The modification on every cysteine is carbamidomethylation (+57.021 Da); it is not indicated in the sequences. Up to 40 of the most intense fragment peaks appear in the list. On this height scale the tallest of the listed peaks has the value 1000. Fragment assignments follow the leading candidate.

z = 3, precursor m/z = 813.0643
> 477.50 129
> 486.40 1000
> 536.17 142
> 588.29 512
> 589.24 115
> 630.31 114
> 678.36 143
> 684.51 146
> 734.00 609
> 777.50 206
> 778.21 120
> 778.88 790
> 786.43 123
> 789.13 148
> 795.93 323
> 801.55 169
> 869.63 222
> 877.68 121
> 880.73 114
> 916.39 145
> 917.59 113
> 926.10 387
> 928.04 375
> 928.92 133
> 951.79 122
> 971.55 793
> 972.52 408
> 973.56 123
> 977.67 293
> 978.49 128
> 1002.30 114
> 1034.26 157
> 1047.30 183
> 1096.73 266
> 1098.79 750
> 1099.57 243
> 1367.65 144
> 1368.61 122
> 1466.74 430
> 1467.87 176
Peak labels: 630.31 -> y6; 971.55 -> y9; 486.40 -> y9²⁺; 880.73 -> y17²⁺; 916.39 -> y18²⁺; 951.79 -> y19²⁺; 678.36 -> b7; 1367.65 -> b14; 684.51 -> b14²⁺; 1466.74 -> b15; 734.00 -> b15²⁺; 1047.30 -> b21²⁺; 1096.73 -> b22²⁺; 536.17 -> b5 or y10²⁺; 972.52 -> y9 iso1; 1368.61 -> b14 iso1; 1467.87 -> b15 iso1
Candidates, best first:
#1 EGSYVAAGSTITDDVPEDTLAVAR (prob. 90%)
Calculated monoisotopic mass: 2436.1656 Da; Explained intensity: 47%; Backbone bonds with an ion: 8 of 23; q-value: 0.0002; Observed mass: 2436.171 Da

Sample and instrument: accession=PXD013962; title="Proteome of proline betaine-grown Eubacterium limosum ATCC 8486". The biological material was derived from Eubacterium limosum. Recorded for this sample: strain: ATCC 8486; material: cells; medium: defined medium with 50 mM proline betaine; treatment: growth substrate proline betaine. For digestion, trypsin was used. The peptides were measured on Orbitrap Fusion. MS2 resolution: low (0.5 m/z tolerance).